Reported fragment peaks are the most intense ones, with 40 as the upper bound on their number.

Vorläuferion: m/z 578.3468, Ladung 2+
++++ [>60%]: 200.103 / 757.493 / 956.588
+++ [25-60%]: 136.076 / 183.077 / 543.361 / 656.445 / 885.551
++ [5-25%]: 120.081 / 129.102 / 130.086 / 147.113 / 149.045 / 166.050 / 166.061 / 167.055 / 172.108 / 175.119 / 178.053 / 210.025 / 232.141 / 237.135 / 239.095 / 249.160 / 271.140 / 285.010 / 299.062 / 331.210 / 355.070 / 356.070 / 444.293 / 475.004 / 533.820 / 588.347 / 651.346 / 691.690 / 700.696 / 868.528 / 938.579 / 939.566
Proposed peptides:
1. AQAQTIVLVGR (almost certain)
Modified residues: none | Calculated mass: 1154.6772 Da | Mass error: +1.6 ppm | Bond coverage: 9 of 10 | Protein: NACHT, LRR and PYD domains-containing protein 13 (NLRP13, Q86W25) | Species: Homo sapiens | Residues whose order the peaks leave open: A1-Q2
Matched peaks: y1 +R 175.119 | y2 +G 232.141 | y3 +V 331.210 | y4 +L 444.293 | y5 +V 543.361 | y6 +I 656.445 | y7 +T 757.493 | y8 +Q 885.551 | y9 +A 956.588 | b2 +AQ 200.103 | b3 +A 271.140 | y8-NH3 868.528 | y9-H2O 938.579 | y9-NH3 939.566 | y10-H2O 2+ 533.820 | b2-NH3 183.077 | a2 172.108

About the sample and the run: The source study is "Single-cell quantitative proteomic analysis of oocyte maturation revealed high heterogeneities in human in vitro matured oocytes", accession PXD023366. Origin (species): Homo sapiens. Conditions of this sample: material: oocyte (single cell); time: metaphase II; treatment: in vivo maturation. The protease used was trypsin. Data were collected with HCD fragmentation on Q Exactive HF.